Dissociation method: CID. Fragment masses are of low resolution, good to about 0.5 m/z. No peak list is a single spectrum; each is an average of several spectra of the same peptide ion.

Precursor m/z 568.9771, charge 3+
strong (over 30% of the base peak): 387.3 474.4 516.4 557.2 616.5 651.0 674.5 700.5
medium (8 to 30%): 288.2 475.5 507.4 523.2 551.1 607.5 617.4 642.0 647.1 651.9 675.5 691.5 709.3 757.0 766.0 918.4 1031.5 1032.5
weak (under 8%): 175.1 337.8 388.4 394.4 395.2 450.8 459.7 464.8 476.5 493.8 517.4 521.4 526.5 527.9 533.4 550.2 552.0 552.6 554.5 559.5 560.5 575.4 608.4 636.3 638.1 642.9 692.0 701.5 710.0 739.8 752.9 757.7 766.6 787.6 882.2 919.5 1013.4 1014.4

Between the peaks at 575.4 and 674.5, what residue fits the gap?
The gap amounts to 99.1; the matching residue is valine (V) at residue mass 99.1.

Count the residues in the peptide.
16 residues long.

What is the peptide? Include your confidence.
{"EPGEGAITYLVTSVLR": 0.99}

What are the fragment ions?
y1 (175.1), y2 (288.2), y6²⁺ (337.8), y3 (387.3), y3 iso1 (388.4), y7²⁺ (394.4), b4-H2O (395.2), b9²⁺ (459.7), y4 (474.4), y4 iso1 (475.5), b10-H2O²⁺ (507.4), b10²⁺ (516.4), b6-H2O (523.2), y9²⁺ (526.5), y5 (575.4), b12-H2O²⁺ (607.5), b12²⁺ (616.5), b7-H2O (636.3), y12²⁺ (647.1), b13-H2O²⁺ (651.0), y6 (674.5), y6 iso1 (675.5), b14-H2O²⁺ (700.5), b14²⁺ (709.3), b15-H2O²⁺ (757.0), b15²⁺ (766.0), y7 (787.6), b9 (918.4), b9 iso1 (919.5), b10 (1031.5), b10 iso1 (1032.5)

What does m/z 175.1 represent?
It is y1 at m/z 175.1: the last residue (R), charge 1+.

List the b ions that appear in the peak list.
b9, b10, b12, b14 and b15.

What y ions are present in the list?
y1, y2, y3, y4, y5, y6, y7, y9 and y12.